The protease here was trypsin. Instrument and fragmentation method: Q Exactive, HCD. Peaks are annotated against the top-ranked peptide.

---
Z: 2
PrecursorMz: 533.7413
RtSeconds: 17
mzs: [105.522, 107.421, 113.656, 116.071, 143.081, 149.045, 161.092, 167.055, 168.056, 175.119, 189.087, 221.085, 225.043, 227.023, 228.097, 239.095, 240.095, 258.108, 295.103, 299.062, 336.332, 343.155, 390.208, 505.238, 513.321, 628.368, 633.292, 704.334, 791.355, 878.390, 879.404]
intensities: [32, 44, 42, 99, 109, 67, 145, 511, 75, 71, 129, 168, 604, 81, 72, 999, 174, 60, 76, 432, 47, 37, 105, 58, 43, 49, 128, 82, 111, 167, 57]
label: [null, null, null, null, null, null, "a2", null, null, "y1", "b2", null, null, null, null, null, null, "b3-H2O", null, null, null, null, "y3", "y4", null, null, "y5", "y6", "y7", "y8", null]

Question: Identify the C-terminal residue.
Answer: The residue is arginine (R).

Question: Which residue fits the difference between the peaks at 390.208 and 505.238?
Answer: Delta = 115.030; match: aspartate (D) (residue mass 115.027).

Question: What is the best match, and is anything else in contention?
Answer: STSSAQDSQR (prob. 99%)

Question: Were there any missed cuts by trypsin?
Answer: Missed sites: 0.

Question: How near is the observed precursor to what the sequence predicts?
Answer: The error is -0.6 ppm, given a calculated m/z of 533.7416.

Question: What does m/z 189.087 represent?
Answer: The peak at m/z 189.087 is the ion b2, which here means the first 2 residues (ST), charge 1+.

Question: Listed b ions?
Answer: b2.